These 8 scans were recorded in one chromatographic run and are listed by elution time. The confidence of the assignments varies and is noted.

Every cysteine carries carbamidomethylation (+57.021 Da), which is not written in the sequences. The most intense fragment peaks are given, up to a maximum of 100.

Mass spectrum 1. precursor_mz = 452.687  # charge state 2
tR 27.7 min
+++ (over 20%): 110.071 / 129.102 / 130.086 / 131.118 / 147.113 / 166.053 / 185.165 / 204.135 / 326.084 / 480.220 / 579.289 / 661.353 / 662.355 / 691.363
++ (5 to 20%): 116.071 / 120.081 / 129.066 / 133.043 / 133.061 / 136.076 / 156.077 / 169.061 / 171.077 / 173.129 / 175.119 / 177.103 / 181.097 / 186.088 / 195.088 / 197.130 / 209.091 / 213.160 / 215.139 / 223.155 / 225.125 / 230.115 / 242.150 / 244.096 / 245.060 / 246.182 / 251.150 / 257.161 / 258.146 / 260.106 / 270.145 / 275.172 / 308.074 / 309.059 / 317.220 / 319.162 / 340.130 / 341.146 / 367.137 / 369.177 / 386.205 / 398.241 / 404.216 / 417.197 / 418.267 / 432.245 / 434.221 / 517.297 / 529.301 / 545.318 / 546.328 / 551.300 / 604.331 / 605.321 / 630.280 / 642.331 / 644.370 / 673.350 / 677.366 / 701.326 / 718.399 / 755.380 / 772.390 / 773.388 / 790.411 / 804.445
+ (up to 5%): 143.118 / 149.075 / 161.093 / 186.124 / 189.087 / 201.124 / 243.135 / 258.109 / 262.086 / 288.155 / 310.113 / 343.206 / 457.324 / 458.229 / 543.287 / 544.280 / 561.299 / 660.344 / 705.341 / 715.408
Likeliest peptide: HGDGIVCM(ox)
Probability: 80%
Also possible: something unlisted 20%
Precursor neutral mass: 903.359 Da
Fragment assignments: 166.053 -> y1+, 326.084 -> y2+, 195.088 -> b2+, 310.113 -> b3+, 367.137 -> b4+, 480.220 -> b5+, 579.289 -> b6+, 262.086 -> y2-CH4SO+, 308.074 -> y2-H2O+, 110.071 -> imm H, 133.043 -> imm C(cam)

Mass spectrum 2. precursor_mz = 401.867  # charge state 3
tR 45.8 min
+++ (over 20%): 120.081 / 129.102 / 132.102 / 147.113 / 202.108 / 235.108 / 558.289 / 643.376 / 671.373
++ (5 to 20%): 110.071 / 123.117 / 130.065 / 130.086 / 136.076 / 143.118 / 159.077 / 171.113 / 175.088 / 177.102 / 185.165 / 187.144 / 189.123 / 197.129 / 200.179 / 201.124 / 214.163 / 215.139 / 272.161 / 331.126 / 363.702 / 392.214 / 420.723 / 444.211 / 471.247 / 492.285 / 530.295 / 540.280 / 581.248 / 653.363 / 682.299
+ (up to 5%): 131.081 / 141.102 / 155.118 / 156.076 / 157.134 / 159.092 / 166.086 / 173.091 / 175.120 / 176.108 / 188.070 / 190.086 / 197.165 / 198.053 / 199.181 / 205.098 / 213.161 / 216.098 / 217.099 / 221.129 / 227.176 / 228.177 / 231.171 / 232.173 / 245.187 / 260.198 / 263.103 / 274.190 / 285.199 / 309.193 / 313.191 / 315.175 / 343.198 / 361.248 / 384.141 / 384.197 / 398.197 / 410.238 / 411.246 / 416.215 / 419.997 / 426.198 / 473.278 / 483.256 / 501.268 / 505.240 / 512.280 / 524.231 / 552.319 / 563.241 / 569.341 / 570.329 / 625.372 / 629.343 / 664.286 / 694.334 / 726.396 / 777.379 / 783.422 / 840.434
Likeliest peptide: DFTGGPHMTIK
Probability: 99%
Molecular formula: C53H82N14O16S | Calculated mass: 1202.5754 Da | Cleavages seen: 9 of 10 | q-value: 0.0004 | From protein: Uncharacterized protein isoform X1 (zgc:136872, A0AC58HNJ4) | Position in protein: 206-216 | Precursor neutral mass: 1202.579 Da
Fragment assignments: 147.113 -> y1+, 260.198 -> y2+, 361.248 -> y3+, 492.285 -> y4+, 629.343 -> y5+, 315.175 -> y5++, 726.396 -> y6+, 363.702 -> y6++, 783.422 -> y7+, 392.214 -> y7++, 840.434 -> y8+, 420.723 -> y8++, 471.247 -> y9++, 263.103 -> b2+, 129.102 -> y1-H2O+, 130.086 -> y1-NH3+, 235.108 -> a2+, 216.098 -> internal TGG, 110.071 -> imm H, 120.081 -> imm F

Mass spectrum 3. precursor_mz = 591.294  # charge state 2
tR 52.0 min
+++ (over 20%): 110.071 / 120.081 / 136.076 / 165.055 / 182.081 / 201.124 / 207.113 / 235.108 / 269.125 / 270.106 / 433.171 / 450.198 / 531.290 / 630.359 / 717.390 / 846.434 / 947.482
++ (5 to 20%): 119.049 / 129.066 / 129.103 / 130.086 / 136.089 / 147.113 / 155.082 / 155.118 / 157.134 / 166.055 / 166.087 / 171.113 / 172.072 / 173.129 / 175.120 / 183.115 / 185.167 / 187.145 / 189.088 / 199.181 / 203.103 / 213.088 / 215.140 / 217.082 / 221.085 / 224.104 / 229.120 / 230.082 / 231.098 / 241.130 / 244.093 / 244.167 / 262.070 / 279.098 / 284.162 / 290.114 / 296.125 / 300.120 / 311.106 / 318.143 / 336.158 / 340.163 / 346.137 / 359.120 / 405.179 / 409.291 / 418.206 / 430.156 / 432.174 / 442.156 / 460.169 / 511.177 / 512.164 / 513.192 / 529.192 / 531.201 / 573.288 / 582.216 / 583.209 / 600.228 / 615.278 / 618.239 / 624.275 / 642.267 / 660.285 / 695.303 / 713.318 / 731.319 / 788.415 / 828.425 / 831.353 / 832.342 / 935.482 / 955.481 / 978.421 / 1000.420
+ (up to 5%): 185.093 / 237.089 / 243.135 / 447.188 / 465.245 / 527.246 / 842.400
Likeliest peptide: SFTESVINER
Probability: 99%
Molecular formula: C50H80N14O19 | Calculated mass: 1180.5724 Da | Cleavages seen: 7 of 9 | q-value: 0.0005 | From protein: Cytochrome P450 4V2 (cyp4v2a, A0JMQ6) | Position in protein: 255-264 | Precursor neutral mass: 1180.573 Da
Fragment assignments: 175.120 -> y1+, 418.206 -> y3+, 531.290 -> y4+, 630.359 -> y5+, 717.390 -> y6+, 846.434 -> y7+, 947.482 -> y8+, 235.108 -> b2+, 336.158 -> b3+, 828.425 -> y7-H2O+, 318.143 -> b3-H2O+, 447.188 -> b4-H2O+, 207.113 -> a2+, 120.081 -> imm F

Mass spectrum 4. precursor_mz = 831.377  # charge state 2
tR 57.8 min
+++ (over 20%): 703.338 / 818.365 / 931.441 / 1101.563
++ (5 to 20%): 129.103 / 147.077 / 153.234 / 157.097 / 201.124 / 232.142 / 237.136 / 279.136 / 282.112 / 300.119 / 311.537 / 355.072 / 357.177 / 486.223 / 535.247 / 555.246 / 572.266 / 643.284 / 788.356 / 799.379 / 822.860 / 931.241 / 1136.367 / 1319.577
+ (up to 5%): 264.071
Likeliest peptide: SPDNM(ox)GLLDPATSDGR
Probability: 90%
Molecular formula: C66H108N20O28S | Calculated mass: 1660.7363 Da | Cleavages seen: 7 of 15 | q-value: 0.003 | From protein: Glycerol-3-phosphate dehydrogenase, mitochondrial (gpd2, F1Q555) | Position in protein: 323-338 | Precursor neutral mass: 1660.739 Da
Fragment assignments: 232.142 -> y2+, 535.247 -> y5+, 703.338 -> y7+, 818.365 -> y8+, 931.441 -> y9+, 1101.563 -> y11+, 300.119 -> b3+, 282.112 -> b3-H2O+, 157.097 -> a2+, 799.379 -> precursor-CH4SO++, 822.860 -> precursor-NH3++, 357.177 -> internal PATS

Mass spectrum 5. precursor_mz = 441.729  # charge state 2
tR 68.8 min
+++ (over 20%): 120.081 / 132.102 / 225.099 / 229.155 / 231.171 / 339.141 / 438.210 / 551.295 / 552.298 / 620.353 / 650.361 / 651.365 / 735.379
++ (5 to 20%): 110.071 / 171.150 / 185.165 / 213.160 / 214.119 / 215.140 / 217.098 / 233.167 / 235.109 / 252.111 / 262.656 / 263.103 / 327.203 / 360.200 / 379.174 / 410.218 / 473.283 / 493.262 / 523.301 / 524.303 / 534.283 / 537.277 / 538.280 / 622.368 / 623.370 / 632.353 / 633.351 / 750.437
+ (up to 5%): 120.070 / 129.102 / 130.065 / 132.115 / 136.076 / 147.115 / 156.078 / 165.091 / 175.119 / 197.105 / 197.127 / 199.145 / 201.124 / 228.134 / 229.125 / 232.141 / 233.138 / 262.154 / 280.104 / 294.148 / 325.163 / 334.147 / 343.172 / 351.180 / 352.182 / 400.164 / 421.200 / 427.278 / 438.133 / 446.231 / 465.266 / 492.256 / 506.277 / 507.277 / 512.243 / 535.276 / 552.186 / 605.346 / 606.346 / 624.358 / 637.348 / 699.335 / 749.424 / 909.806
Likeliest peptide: FDFIQGR
Probability: 95%
Molecular formula: C41H59N11O11 | Calculated mass: 881.4396 Da | Cleavages seen: 6 of 6 | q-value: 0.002 | From protein: Uncharacterized protein isoform X1 (zgc:136872, A0AC58HNJ4) | Position in protein: 95-101 | Precursor neutral mass: 881.443 Da
Fragment assignments: 175.119 -> y1+, 232.141 -> y2+, 360.200 -> y3+, 473.283 -> y4+, 620.353 -> y5+, 735.379 -> y6+, 263.103 -> b2+, 343.172 -> y3-NH3+, 235.109 -> a2+, 120.081 -> imm F

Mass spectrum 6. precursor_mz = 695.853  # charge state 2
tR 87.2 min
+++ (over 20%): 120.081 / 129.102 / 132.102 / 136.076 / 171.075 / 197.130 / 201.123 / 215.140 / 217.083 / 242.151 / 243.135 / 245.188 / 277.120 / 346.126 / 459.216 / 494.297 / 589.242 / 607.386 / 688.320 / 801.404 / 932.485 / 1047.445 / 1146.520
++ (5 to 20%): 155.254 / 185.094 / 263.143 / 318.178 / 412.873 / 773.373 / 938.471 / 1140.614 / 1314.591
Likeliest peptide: TDEITEDKDVLI
Probability: 99%
Molecular formula: C59H99N13O25 | Calculated mass: 1389.6875 Da | Cleavages seen: 6 of 11 | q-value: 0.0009 | From protein: Protein disulfide-isomerase A2 isoform X1 (pdia2, A0AC58HIL2) | Position in protein: 49-60 | Precursor neutral mass: 1389.691 Da
Fragment assignments: 132.102 -> y1+, 245.188 -> y2+, 932.485 -> y8+, 217.083 -> b2+, 346.126 -> b3+, 459.216 -> b4+, 1047.445 -> b9+, 1146.520 -> b10+, 197.130 -> internal IT-H2O, 215.140 -> internal IT, 243.135 -> internal EI

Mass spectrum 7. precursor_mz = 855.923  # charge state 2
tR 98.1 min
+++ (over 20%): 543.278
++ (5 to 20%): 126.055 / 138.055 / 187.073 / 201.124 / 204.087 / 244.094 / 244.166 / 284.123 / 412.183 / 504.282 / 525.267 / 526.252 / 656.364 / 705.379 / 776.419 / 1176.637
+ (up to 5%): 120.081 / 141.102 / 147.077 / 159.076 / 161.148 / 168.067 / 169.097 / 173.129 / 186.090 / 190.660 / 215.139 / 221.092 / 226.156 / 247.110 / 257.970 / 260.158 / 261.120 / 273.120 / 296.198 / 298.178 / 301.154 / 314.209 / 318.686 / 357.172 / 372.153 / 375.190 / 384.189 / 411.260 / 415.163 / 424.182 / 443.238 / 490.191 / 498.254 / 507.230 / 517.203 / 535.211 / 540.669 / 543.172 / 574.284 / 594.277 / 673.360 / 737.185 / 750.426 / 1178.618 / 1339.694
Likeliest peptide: GEGQYPETVFVPYPK
Probability: 99%
Molecular formula: C81H115N17O24 | Calculated mass: 1709.8301 Da | Cleavages seen: 7 of 14 | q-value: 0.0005 | From protein: Acta1 protein (dpp4, B5DDZ4) | Position in protein: 236-250 | Precursor neutral mass: 1709.831 Da
Fragment assignments: 244.166 -> y2+, 504.282 -> y4+, 750.426 -> y6+, 1176.637 -> y10+, 1339.694 -> y11+, 187.073 -> b2+, 244.094 -> b3+, 372.153 -> b4+, 535.211 -> b5+, 226.156 -> y2-H2O+, 517.203 -> b5-H2O+, 159.076 -> a2+, 673.360 -> internal PETVFV, 120.081 -> imm F

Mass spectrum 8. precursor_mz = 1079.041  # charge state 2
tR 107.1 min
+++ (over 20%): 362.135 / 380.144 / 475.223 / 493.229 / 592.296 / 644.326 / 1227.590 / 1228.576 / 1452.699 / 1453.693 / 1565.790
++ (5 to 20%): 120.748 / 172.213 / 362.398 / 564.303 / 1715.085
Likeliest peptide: DYTLVLPQPEGAQTPPDTSK
Probability: 90%
Molecular formula: C95H149N23O34 | Calculated mass: 2156.0637 Da | Cleavages seen: 6 of 19 | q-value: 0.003 | From protein: Glycine N-methyltransferase (gnmt, Q6P607) | Position in protein: 221-240 | Precursor neutral mass: 2156.067 Da
Fragment assignments: 644.326 -> y6+, 1227.590 -> y12+, 1452.699 -> y14+, 1565.790 -> y15+, 380.144 -> b3+, 493.229 -> b4+, 592.296 -> b5+, 362.135 -> b3-H2O+, 475.223 -> b4-H2O+, 564.303 -> a5+, 1453.693 -> y14+ isotope

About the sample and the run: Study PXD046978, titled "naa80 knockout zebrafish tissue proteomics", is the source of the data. Derived from Danio rerio. Tissue lysis in NP-40 buffer, reduction/alkylation, protein aggregation capture on magnetic beads, trypsin/LysC digestion, C18 desalting; nanoLC 50 cm C18, 195 min gradient, Orbitrap Exploris 480 DDA Top15 HCD. Recorded for this sample: material: gut; genotype: wild type. Protein cleavage by trypsin. Instrument = Orbitrap Exploris 480; fragmentation = HCD.